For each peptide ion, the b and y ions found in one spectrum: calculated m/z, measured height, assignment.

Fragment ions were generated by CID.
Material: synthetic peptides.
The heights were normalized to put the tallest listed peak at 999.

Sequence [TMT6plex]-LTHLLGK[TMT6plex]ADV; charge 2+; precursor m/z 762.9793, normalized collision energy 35
343.254 60 b1
416.260 10 y6(2+)
444.302 40 b2
581.361 80 b3
591.856 20 y9(2+)
611.408 150 b7(2+)
646.926 110 b8(2+)
661.408 30 y4
694.445 100 b4
704.440 999 b9(2+)
718.430 150 y5
807.529 70 b5
831.514 120 y6
864.550 20 b6
944.598 70 y7
1081.657 50 y8
1182.704 70 y9

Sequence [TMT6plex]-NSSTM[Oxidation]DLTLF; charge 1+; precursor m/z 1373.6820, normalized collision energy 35
431.245 20 b2
518.277 40 b3
619.325 80 b4
766.360 50 b5
881.387 609 b6
994.471 390 b7
1030.476 10 y9
1095.519 589 b8
1208.603 999 b9

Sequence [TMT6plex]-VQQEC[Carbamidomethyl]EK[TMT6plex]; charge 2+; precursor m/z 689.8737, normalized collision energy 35
329.239 619 b1
376.276 945 y1
457.297 608 b2
461.729 43 y5(2+)
505.318 304 y2
525.758 206 y6(2+)
585.356 619 b3
665.349 999 y3
714.398 619 b4
794.392 586 y4
874.429 185 b5
922.450 640 y5
1003.472 695 b6
1050.509 803 y6

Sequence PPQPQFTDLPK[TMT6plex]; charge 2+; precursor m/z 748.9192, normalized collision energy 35
323.171 230 b3
376.276 509 y1
420.224 20 b4
473.328 999 y2
475.281 50 y6(2+)
539.311 10 y7(2+)
548.283 40 b5
586.413 909 y3
587.837 509 y8(2+)
651.866 40 y9(2+)
695.351 80 b6
700.393 260 y10(2+)
701.440 230 y4
796.399 50 b7
802.487 260 y5
911.426 799 b8
949.556 190 y6
1024.510 120 b9
1077.614 50 y7
1121.563 140 b10
1174.667 699 y8
1302.725 20 y9

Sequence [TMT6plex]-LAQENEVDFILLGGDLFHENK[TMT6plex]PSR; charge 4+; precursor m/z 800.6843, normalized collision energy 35
343.254 54 b1
359.204 89 y3
414.291 89 b2
415.756 54 y5(2+)
452.924 18 y9(3+)
491.267 18 y10(3+)
542.350 143 b3
548.807 143 y7(2+)
604.670 54 y14(3+)
671.393 232 b4
678.883 446 y9(2+)
691.388 18 y16(3+)
716.462 54 y4
736.396 196 y10(2+)
764.907 767 y11(2+)
785.435 285 b5
793.418 535 y12(2+)
830.505 89 y5
849.960 999 y13(2+)
886.796 36 y21(3+)
906.502 856 y14(2+)
914.478 339 b6
929.482 18 y22(3+)
959.547 18 y6
963.044 500 y15(2+)
1009.206 18 b23(3+)
1013.547 178 b7
1036.578 232 y16(2+)
1094.092 482 y17(2+)
1096.606 36 y7
1121.091 36 b18(2+)
1128.573 606 b8
1143.626 89 y18(2+)
1185.613 36 b19(2+)
1275.642 339 b9
1388.726 107 b10
1501.810 36 b11

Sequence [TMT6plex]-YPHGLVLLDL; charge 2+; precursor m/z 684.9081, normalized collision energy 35
247.129 10 y2
360.213 10 y3
393.234 20 b1
399.229 140 b5(2+)
440.269 20 y8(2+)
448.763 360 b6(2+)
473.297 30 y4
490.286 10 b2
505.305 440 b7(2+)
561.847 280 b8(2+)
572.365 80 y5
619.361 999 b9(2+)
627.345 70 b3
797.451 60 b5
896.519 100 b6
976.583 10 y9
1009.603 40 b7

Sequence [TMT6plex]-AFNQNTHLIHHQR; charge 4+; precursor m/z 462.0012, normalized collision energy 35
175.119 121 y1
220.622 545 y3(2+)
289.151 121 y4(2+)
301.207 212 b1
303.178 212 y2
314.179 91 y7(3+)
345.693 121 y5(2+)
385.875 121 y9(3+)
402.235 242 y6(2+)
428.562 91 y10(3+)
440.236 666 y3
448.276 696 b2
466.576 30 y11(3+)
470.765 424 y7(2+)
514.942 121 b11(3+)
521.289 726 y8(2+)
557.629 272 b12(3+)
562.319 363 b3
577.295 151 y4
578.309 999 y9(2+)
634.851 272 b9(2+)
642.339 121 y10(2+)
690.379 272 y5
703.381 303 b10(2+)
803.464 61 y6
804.420 61 b5

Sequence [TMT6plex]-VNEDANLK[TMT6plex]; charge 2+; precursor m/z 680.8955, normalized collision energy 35
329.239 320 b1
376.276 559 y1
443.282 200 b2
489.360 280 y2
516.780 50 y7(2+)
572.324 430 b3
603.403 280 y3
674.440 959 y4
687.351 999 b4
758.388 170 b5
789.467 440 y5
872.431 330 b6
918.509 150 y6
985.515 320 b7
1032.552 719 y7